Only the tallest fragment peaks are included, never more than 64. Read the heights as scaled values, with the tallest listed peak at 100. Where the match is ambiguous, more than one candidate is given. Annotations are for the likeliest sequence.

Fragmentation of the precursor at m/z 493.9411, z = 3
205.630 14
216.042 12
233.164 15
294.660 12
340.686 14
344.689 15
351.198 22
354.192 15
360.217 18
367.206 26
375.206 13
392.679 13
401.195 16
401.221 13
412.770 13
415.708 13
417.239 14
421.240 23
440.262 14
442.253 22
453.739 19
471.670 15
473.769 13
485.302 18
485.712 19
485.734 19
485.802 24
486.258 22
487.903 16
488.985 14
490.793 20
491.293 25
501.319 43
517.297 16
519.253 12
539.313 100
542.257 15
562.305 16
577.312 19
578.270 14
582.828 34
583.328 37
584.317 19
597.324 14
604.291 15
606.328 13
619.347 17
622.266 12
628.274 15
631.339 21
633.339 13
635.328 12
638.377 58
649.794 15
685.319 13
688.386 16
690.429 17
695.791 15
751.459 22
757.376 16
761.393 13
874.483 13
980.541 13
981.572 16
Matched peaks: y13(3+) = 421.240 | y9(2+) = 440.262 | y10(2+) = 490.793 | y5 = 501.319 | y11(2+) = 539.313 | internal-PTGALH = 577.312 | y12(2+) = 582.828 | y12(2+) isotope = 583.328 | y6 = 638.377 | y7 = 751.459
Peptide call: FAPSPTGALHIGGVR (confident, 99%)
Elemental formula: C67H106N20O18; Share of listed intensity explained: 30%; Bond coverage: 8 of 14; Observed mass: 1478.801 Da

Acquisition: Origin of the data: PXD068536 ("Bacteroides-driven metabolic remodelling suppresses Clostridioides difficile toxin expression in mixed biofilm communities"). Species sampled: Phocaeicola dorei CL02T00C15. The study asks how Bacteroides species change Clostridioides difficile toxin expression in mixed biofilms. Proteomics compares Phocaeicola (Bacteroides) dorei biofilms grown alone with biofilms co-cultured with C. difficile, three biological replicates each. Experimental condition: strain: CL02T00C15; medium: SAB+ broth. enzyme=trypsin. Spectra were acquired on timsTOF Pro.